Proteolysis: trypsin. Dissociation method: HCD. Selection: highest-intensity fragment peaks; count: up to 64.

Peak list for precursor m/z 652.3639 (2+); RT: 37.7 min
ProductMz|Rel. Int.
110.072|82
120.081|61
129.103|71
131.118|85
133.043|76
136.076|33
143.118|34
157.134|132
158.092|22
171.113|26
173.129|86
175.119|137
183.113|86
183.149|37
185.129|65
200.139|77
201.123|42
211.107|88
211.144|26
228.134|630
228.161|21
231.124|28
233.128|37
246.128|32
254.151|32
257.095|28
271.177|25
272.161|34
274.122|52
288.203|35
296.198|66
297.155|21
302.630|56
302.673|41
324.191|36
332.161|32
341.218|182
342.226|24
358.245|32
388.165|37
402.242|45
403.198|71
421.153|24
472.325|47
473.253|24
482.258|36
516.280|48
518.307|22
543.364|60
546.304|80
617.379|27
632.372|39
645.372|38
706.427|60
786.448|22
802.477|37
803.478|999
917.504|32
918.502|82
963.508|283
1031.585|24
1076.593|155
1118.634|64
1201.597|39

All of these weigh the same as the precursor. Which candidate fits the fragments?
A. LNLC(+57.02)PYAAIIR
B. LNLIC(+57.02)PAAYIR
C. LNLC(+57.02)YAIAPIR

A fits best. Matching the b and y ions to the spectrum gives 12 for A, 7 for B and 9 for C.

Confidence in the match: confident
Peak assignments: 133.043 is immonium C(cam) | 136.076 is immonium Y | 157.134 is internal-AI-CO | 158.092 is y1-NH3 | 175.119 is y1 | 185.129 is internal-AI | 200.139 is a2 | 211.107 is b2-NH3 | 228.134 is b2 | 246.128 is internal-LC(+57.02)-CO | 271.177 is y2-NH3 | 274.122 is internal-LC(+57.02) | 288.203 is y2 | 324.191 is b3-NH3 | 332.161 is internal-PYA | 341.218 is b3 | 388.165 is internal-NLC(+57.02) | 402.242 is y7^2+ | 403.198 is internal-PYAA | 421.153 is internal-C(+57.02)PY | 472.325 is y4 | 482.258 is y8^2+ | 516.280 is internal-PYAAI | 543.364 is y5 | 706.427 is y6 | 786.448 is y7-NH3 | 803.478 is y7 | 963.508 is y8 | 1076.593 is y9